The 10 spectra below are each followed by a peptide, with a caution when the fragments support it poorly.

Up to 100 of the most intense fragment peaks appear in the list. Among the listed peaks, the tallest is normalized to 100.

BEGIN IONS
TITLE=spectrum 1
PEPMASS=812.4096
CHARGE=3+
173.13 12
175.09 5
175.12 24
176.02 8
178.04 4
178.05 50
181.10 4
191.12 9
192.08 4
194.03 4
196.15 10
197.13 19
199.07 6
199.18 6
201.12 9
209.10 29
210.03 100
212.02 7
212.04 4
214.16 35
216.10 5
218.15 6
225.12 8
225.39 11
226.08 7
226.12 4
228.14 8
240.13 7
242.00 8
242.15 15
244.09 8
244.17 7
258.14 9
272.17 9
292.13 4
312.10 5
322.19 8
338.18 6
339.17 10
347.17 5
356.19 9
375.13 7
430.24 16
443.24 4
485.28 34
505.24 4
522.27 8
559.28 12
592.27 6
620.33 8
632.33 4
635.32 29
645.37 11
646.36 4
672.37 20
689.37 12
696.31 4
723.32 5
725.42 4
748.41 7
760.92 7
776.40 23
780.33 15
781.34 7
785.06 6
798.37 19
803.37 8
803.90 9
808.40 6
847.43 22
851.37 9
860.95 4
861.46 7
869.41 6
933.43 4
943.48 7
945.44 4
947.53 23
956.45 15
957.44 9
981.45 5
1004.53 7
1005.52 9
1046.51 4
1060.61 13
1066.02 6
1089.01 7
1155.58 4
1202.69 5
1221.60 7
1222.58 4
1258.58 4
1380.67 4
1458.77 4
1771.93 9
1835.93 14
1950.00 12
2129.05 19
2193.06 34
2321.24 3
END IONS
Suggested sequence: QINENDAEAM(+15.99)NKIFKIEGTPR selected as M+1
Conf.: secure
Could also be: none
Formula: C103H168N30O36S
Cleavages seen: 13 of 20
Measured neutral mass: 2434.207 Da (M+1 peak)
Annotation: 175.12 y1, 214.16 a2, 225.12 b2-NH3, 242.15 b2, 272.17 y2, 338.18 b3-H2O, 339.17 b3-NH3, 356.19 b3, 430.24 y4, 559.28 y5, 672.37 y6, 760.92 y13 2+, 860.95 y15 2+, 947.53 y8, 1060.61 y9, 1771.93 y16-CH4SO, 1835.93 y16, 1950.00 y17, 2193.06 y19

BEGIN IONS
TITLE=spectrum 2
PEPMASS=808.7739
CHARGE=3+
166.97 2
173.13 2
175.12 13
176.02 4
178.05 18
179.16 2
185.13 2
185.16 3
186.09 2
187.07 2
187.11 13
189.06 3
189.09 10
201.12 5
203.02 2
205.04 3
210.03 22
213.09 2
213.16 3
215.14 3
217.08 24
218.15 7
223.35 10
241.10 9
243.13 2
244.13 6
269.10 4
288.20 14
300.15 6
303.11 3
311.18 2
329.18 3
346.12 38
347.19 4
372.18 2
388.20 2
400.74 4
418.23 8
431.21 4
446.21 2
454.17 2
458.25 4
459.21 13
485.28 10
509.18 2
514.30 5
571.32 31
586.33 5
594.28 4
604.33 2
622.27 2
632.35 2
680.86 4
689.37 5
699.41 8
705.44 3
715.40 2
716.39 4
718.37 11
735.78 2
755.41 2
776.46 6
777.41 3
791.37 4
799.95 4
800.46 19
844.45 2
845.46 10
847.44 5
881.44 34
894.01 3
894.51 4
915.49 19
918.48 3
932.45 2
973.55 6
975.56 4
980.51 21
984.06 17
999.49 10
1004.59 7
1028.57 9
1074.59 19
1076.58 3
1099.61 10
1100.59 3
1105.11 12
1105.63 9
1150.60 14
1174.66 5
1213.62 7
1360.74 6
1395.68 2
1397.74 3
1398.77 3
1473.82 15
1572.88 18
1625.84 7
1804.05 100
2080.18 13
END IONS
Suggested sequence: SEQQFPGRPLAIALDTKGPEIR selected as M+1
Conf.: probable
Could also be: SEQ(+0.98)QFPGRPLAIALDTKGPEIR - outside chance
The extra dalton could be deamidation or an isotope peak.
Formula: C107H175N31O33
Cleavages seen: 11 of 21
Measured neutral mass: 2423.300 Da (M+1 peak)
Annotation under the best match: 175.12 y1, 189.09 a2, 217.08 b2, 288.20 y2, 300.15 ALD internal, 311.18 PGR internal, 400.74 y7 2+, 458.25 y8 2+, 514.30 y4, 571.32 y5, 689.37 b13-H2O 2+, 699.41 y6, 800.46 y7, 894.01 y17-NH3 2+, 894.51 y17-NH3 2+ M+1, 915.49 y8, 918.48 b17-NH3 2+, 1028.57 y9, 1099.61 y10, 1804.05 y17

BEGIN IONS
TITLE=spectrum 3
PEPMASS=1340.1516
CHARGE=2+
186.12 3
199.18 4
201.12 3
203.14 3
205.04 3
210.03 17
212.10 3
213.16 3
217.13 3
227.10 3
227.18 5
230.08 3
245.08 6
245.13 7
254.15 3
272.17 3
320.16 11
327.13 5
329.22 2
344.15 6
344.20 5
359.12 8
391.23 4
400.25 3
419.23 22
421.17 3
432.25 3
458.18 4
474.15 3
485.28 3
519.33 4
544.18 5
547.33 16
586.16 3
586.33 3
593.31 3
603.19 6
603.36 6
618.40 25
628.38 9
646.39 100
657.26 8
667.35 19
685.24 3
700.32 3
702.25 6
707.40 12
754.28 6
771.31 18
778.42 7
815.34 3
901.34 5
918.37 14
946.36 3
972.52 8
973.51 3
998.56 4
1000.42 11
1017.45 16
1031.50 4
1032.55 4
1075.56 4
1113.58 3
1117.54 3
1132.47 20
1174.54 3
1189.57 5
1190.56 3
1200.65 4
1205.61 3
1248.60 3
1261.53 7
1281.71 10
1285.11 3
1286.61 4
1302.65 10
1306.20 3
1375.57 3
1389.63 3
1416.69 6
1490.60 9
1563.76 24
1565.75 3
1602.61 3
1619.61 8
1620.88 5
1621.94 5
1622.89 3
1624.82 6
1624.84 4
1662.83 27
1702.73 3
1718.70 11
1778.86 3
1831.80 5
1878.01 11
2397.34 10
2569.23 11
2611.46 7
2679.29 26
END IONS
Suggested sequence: KVTAFVPNDGC(+57.02)LNFVDENDEVLLA
Conf.: probable
Could also be: none
Formula: C118H183N29O40S
Cleavages seen: 11 of 23
Measured neutral mass: 2678.289 Da
Specificity: one end was not made by the enzyme
Annotation: 203.14 y2, 320.16 TAF internal, 327.13 PND internal, 329.22 b3, 344.15 VDE internal, 344.20 FVP internal, 359.12 DEN internal, 400.25 b4, 419.23 VTAF internal, 474.15 DEND internal, 519.33 a5, 544.18 PNDGC(+57.02) internal, 547.33 b5, 618.40 a6, 628.38 b6-H2O, 646.39 b6, 972.52 b9, 1189.57 b11, 1302.65 b12, 1416.69 b13, 1563.76 b14, 1662.83 b15, 2679.29 p

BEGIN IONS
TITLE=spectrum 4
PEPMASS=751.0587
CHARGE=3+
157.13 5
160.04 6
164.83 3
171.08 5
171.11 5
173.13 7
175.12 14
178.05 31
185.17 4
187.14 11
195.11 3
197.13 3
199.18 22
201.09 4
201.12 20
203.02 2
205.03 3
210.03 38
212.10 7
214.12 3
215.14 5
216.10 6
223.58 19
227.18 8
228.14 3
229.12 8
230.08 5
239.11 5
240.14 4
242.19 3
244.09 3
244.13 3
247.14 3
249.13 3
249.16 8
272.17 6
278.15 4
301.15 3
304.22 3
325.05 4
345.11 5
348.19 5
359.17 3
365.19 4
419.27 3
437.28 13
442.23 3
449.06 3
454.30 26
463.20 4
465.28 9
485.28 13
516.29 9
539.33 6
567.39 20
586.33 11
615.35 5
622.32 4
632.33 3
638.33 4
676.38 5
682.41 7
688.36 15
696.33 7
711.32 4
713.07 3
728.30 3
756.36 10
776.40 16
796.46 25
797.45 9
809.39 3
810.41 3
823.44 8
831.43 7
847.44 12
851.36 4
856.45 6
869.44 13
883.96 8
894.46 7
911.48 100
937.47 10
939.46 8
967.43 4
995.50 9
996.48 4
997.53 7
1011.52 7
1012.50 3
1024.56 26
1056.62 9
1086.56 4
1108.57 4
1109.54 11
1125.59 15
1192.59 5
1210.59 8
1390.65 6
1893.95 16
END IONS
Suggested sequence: DIKQDAVREFFASQVGGVQR selected as M+1
Conf.: uncertain
Could also be: none
Measured neutral mass: 2250.154 Da (M+1 peak)
Annotation: 175.12 y1, 201.12 a2, 229.12 b2, 516.29 y5, 615.35 y6, 1011.52 y18 2+, 1125.59 p 2+, 1893.95 y17

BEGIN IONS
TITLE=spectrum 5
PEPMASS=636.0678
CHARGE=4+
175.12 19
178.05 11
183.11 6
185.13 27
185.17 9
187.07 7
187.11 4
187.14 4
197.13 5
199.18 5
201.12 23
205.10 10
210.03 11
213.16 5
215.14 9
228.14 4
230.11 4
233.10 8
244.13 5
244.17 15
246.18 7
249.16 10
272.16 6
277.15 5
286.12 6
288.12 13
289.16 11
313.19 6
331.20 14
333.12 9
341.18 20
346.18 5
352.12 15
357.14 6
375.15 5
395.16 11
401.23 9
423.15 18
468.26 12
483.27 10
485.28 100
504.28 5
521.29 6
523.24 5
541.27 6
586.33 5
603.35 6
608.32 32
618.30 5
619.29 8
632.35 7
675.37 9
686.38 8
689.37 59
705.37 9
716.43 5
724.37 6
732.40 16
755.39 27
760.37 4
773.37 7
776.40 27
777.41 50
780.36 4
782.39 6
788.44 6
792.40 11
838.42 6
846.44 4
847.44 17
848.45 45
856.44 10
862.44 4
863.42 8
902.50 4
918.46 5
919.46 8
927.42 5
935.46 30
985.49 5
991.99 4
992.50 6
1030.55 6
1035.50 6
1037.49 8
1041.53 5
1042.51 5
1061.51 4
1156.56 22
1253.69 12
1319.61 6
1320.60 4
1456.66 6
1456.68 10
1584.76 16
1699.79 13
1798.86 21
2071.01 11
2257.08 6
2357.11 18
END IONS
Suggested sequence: AITGESLAVDKHYGDQTFSSSTVK
Conf.: secure
Could also be: none
Formula: C110H173N29O40
Cleavages seen: 15 of 23
Measured neutral mass: 2540.242 Da
Specificity: one end was not made by the enzyme
Annotation: 185.13 b2, 246.18 y2, 272.16 ITG internal, 288.12 TGE internal, 375.15 TGES internal, 521.29 y5, 541.27 b6-H2O, 608.32 y6, 755.39 y7, 838.42 y8-H2O, 856.44 y8, 935.46 y17 2+, 991.99 y18 2+, 992.50 y18 2+ M+1, 1035.50 y19 2+, 1156.56 y11, 1319.61 y12, 1456.68 y13, 1584.76 y14, 1699.79 y15, 1798.86 y16, 2357.11 y22

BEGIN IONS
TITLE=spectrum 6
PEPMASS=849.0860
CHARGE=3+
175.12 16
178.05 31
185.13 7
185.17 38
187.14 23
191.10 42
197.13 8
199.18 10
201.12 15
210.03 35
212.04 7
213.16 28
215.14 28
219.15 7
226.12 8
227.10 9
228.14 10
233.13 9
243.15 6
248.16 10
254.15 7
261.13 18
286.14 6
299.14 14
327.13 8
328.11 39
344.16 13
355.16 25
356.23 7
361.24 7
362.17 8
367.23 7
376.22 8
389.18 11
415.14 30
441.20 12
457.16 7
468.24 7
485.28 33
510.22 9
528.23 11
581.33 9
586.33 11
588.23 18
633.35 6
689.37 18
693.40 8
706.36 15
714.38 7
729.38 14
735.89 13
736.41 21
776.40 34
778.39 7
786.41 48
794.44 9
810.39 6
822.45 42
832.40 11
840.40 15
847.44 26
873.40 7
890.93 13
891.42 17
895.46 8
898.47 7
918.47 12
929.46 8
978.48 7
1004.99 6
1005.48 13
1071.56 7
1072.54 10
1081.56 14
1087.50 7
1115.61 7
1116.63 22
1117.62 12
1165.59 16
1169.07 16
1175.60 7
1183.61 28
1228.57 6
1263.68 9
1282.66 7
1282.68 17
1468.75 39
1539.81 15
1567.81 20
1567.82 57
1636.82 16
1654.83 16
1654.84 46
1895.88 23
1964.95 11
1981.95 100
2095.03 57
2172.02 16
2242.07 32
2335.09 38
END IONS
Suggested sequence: NKLSLHEPYTVEGVSPDDLM(+15.99)LTA
Conf.: probable
Could also be: NKLSLHEPYTVEGVSP(+15.99)DDLMLTA - outside chance
The doubt is over which residue is modified.
Formula: C111H177N27O39S
Cleavages seen: 14 of 22
Measured neutral mass: 2544.236 Da
Specificity: one end was not made by the enzyme
Annotation under the best match: 191.10 y2, 226.12 b2-NH3, 243.15 b2, 286.14 VEG internal, 328.11 PDD internal, 356.23 b3, 362.17 M(+15.99)LT internal, 415.14 SPDD internal, 441.20 PDDL internal, 588.23 PDDLM(+15.99) internal, 693.40 b6, 706.36 b12 2+, 822.45 b7, 873.40 y8-H2O, 891.42 y8, 1165.59 b10-H2O, 1169.07 b21-H2O 2+, 1183.61 b10, 1282.68 b11, 1468.75 b13, 1539.81 a14, 1567.81 b14, 1636.82 b15-H2O, 1654.84 b15, 1981.95 b18, 2095.03 b19, 2172.02 y20-H2O, 2242.07 b20

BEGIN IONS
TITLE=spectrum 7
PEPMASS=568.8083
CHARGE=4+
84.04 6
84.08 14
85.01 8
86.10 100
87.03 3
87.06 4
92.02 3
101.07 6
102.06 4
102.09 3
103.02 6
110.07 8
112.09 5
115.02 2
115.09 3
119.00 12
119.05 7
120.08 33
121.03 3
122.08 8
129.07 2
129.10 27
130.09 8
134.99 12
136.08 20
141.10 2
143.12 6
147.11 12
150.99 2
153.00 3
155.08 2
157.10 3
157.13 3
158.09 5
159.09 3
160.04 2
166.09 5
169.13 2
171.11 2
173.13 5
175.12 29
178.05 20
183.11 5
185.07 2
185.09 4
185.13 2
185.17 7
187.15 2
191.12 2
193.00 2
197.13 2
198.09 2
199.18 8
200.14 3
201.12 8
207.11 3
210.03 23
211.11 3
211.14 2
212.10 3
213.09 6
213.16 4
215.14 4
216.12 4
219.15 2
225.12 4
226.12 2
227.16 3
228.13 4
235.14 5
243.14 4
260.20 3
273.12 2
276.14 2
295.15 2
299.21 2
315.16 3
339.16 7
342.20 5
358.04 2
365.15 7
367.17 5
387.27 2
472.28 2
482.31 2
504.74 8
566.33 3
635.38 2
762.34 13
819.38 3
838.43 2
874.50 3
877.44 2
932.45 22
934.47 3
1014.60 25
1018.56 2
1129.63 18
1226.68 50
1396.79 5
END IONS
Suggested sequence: FDREVDIGIPDATGRLEVLR selected as M+1
Conf.: probable
Could also be: none
Formula: C99H163N29O32
Cleavages seen: 9 of 19
Measured neutral mass: 2271.204 Da (M+1 peak)
Annotation: 84.04 immonium E-H2O, 86.10 immonium L/I, 102.06 immonium E, 112.09 immonium R-NH3, 120.08 immonium F, 143.12 IG-CO internal, 158.09 y1-NH3, 171.11 IG internal, 175.12 y1, 185.09 PD-CO internal, 185.17 VL-CO internal, 211.14 IP internal, 213.09 PD internal, 213.16 VL internal, 215.14 LE-CO internal, 225.12 LE-H2O internal, 243.14 LE internal, 315.16 b5-H2O 2+, 342.20 LEV internal, 387.27 y3, 472.28 y8 2+, 762.34 b6, 932.45 b8, 934.47 b17-NH3 2+, 1014.60 y9, 1129.63 y10, 1226.68 y11, 1396.79 y13

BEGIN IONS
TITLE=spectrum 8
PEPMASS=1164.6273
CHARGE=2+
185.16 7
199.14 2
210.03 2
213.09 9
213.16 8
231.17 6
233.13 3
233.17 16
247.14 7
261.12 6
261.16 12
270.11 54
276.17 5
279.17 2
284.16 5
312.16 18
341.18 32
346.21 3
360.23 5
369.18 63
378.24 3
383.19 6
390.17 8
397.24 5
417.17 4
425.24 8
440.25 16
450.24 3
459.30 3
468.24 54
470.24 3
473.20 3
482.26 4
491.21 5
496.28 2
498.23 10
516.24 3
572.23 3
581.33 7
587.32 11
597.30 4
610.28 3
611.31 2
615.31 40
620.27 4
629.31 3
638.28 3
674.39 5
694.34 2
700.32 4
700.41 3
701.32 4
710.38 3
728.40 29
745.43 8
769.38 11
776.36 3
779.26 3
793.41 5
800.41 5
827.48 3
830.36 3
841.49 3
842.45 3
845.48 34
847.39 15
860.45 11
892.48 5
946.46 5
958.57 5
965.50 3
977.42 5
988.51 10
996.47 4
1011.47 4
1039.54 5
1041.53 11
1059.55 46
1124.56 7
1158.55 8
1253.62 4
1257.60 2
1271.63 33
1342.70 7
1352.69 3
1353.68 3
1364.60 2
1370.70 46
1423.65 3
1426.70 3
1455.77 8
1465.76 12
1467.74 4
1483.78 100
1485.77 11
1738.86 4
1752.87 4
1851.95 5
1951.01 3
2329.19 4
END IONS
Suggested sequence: IVFKGEADQAPDVIPGDVVFIV
Conf.: secure
Could also be: none
Formula: C109H170N24O32
Cleavages seen: 14 of 21
Measured neutral mass: 2327.240 Da
Specificity: one end was not made by the enzyme
Annotation: 185.16 a2, 213.16 b2, 231.17 y2, 270.11 PGD internal, 312.16 PDV internal, 346.21 VVF internal, 360.23 b3, 369.18 PGDV internal, 378.24 y3, 383.19 APDV internal, 425.24 PDVI internal, 459.30 y4-H2O, 468.24 PGDVV internal, 615.31 PGDVVF internal, 674.39 b6, 728.40 b7-NH3, 745.43 b7, 827.48 y8-H2O, 845.48 y8, 860.45 b8, 958.57 y9, 988.51 b9, 1041.53 b10-H2O, 1059.55 b10, 1253.62 b12-H2O, 1271.63 b12, 1342.70 a13, 1352.69 b13-H2O, 1353.68 b13-NH3, 1370.70 b13, 1465.76 b14-H2O, 1483.78 b14, 1752.87 b17, 1851.95 b18, 1951.01 b19

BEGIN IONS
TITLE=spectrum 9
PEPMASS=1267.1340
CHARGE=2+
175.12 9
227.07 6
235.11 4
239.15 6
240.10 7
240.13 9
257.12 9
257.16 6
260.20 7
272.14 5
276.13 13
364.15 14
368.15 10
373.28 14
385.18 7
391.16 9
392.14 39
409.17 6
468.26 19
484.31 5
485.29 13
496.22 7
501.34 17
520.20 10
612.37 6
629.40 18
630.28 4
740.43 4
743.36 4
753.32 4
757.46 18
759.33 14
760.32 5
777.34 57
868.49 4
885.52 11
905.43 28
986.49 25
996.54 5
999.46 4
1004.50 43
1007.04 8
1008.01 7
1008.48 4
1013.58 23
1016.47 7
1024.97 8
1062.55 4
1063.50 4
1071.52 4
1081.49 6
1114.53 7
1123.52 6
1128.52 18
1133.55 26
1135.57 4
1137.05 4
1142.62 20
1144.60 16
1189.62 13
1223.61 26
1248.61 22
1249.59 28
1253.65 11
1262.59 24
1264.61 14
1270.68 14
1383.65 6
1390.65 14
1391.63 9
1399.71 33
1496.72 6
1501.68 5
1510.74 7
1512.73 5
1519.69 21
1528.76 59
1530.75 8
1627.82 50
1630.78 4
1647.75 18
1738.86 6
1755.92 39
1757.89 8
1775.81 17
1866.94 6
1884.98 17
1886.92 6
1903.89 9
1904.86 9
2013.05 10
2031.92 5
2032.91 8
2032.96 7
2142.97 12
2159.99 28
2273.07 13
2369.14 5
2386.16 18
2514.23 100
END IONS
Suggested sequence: (+43.01)-SDFQKEKVEEQEQQQQQIIK
Conf.: favoured
Could also be: none
Measured neutral mass: 2532.253 Da
Annotation: 260.20 y2, 373.28 y3, 385.18 QQQ internal, 391.16 DFQ internal, 484.31 y4-NH3, 501.34 y4, 612.37 y5-NH3, 629.40 y5, 740.43 y6-NH3, 757.46 y6, 760.32 b6-H2O, 868.49 y7-NH3, 885.52 y7, 996.54 y8-NH3, 1007.04 y16 2+, 1013.58 y8, 1062.55 y17-NH3 2+, 1128.52 b18-H2O 2+, 1142.62 y9, 1144.60 y18 2+, 1253.65 y10-NH3, 1270.68 y10, 1391.63 b11, 1399.71 y11, 1510.74 y12-H2O, 1528.76 y12, 1627.82 y13, 1755.92 y14, 1866.94 y15-H2O, 1884.98 y15, 1904.86 b15, 2013.05 y16, 2032.91 b16, 2142.97 b17-H2O, 2369.14 b19-H2O, 2386.16 y19-NH3

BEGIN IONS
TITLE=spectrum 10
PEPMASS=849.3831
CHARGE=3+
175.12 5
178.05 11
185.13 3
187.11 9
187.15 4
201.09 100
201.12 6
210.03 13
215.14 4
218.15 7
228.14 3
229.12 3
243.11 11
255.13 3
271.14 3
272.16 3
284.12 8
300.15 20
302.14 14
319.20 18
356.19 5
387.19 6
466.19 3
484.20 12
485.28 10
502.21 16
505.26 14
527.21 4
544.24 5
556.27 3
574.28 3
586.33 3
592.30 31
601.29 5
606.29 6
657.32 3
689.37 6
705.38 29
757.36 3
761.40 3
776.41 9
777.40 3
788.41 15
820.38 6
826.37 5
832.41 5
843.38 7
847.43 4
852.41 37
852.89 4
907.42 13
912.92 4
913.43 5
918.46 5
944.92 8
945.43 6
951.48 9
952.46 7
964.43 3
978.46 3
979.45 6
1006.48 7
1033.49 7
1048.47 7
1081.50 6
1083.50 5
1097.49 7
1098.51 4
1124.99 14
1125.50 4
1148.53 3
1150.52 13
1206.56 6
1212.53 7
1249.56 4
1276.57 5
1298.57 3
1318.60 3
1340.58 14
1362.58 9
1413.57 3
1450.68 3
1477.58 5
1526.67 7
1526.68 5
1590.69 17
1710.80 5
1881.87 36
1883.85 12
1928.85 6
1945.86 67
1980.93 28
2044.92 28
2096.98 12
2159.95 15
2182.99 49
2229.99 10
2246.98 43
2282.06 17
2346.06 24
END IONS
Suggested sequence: AEVSDVGNAVLDGADC(+57.02)VM(+15.99)LSGETAK + a sodium ion in place of a proton (+21.982 Da) (site open)
Conf.: probable
Could also be: none
Measured neutral mass: 2545.127 Da
Annotation: 187.11 VS internal, 201.09 b2, 201.12 y2-NH3, 218.15 y2, 229.12 EV internal, 243.11 GNA internal, 271.14 VGN internal, 272.16 a3, 284.12 VSD-H2O internal, 300.15 b3, 302.14 VSD internal, 319.20 y3, 387.19 b4, 484.20 b5-H2O, 502.21 b5, 505.26 y5, 556.27 y10 2+, 574.28 y6-H2O, 592.30 y6, 601.29 b6, 705.38 y7, 843.38 b9, 852.41 y8, 944.92 y18 2+, 951.48 y9, 964.43 y19-H2O 2+, 1249.56 b13, 1710.80 y17-CH4SO, 1881.87 y19-CH4SO, 1928.85 y19-NH3, 1945.86 y19, 1980.93 y20-CH4SO, 2044.92 y20, 2159.95 y21, 2182.99 y22-CH4SO, 2229.99 y22-NH3, 2246.98 y22, 2282.06 y23-CH4SO, 2346.06 y23

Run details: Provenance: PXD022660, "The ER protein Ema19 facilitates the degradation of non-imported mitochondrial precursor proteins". Species in the dataset: Chlamydomonas reinhardtii and Saccharomyces cerevisiae. The peptides come from proteins digested with trypsin. What were the spectra measured on? Q Exactive HF. Peaks come from MaxQuant's processed lists, in which most multiply charged fragments are given as 1+.